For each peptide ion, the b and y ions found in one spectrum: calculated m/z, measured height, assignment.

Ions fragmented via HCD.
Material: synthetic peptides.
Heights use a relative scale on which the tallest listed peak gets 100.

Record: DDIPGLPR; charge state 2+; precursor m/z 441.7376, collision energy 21
231.061	10	b2
270.169	45	y5++
272.172	2	y2
326.711	5	y6++
344.145	9	b3
442.277	16	y4
539.330	100	y5
652.414	2	y6

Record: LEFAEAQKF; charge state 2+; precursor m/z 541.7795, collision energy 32
166.086	16	y1
243.134	100	b2
294.181	37	y2
390.202	10	b3
420.716	3	y7++
422.240	11	y3
461.239	4	b4
493.277	25	y4
590.282	3	b5
622.320	31	y5
693.357	44	y6
840.425	92	y7
969.468	25	y8

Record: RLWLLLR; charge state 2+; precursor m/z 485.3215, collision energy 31
175.119	100	y1
270.192	5	b2
288.203	4	y2
341.724	3	b5++
401.287	5	y3
514.371	10	y4
569.356	32	b4
682.440	63	b5
700.450	42	y5
795.524	53	b6
813.535	47	y6

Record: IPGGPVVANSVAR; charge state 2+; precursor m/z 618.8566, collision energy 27
175.119	1	y1
211.144	4	b2
246.156	1	y2
268.166	1	b3
325.187	4	b4
432.257	1	y4
456.767	4	y9++
485.277	2	y10++
521.308	2	b6
546.299	3	y5
562.315	100	y12++
617.337	12	y6
620.377	2	b7
716.405	8	y7
815.473	2	y8
912.526	9	y9
969.548	4	y10
1026.569	16	y11
1123.622	4	y12

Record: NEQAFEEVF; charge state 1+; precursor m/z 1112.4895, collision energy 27
166.086	2	y1
244.093	19	b2
265.155	2	y2
372.151	67	b3
443.188	100	b4
523.240	2	y4
590.257	33	b5
670.308	4	y5
719.299	28	b6
848.342	50	b7
869.404	3	y7
947.411	18	b8

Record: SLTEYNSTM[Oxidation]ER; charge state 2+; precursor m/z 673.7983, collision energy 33
175.119	20	y1
201.123	86	b2
302.171	34	b3
304.162	12	y2
377.163	2	y6++
431.214	11	b4
451.197	12	y3
458.695	7	y7++
552.245	25	y4
573.740	3	y9++
594.277	3	b5
639.277	57	y5
753.320	86	y6
916.383	100	y7
1045.426	36	y8
1146.473	45	y9

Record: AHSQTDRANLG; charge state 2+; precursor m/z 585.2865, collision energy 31
189.123	1	y2
209.103	74	b2
296.135	7	b3
398.688	1	b7++
491.228	12	b9++
530.305	6	y5
547.771	5	b10++
549.768	24	y10++
645.331	4	y6
746.379	11	y7
867.407	1	b8
874.438	20	y8
961.470	100	y9
981.450	3	b9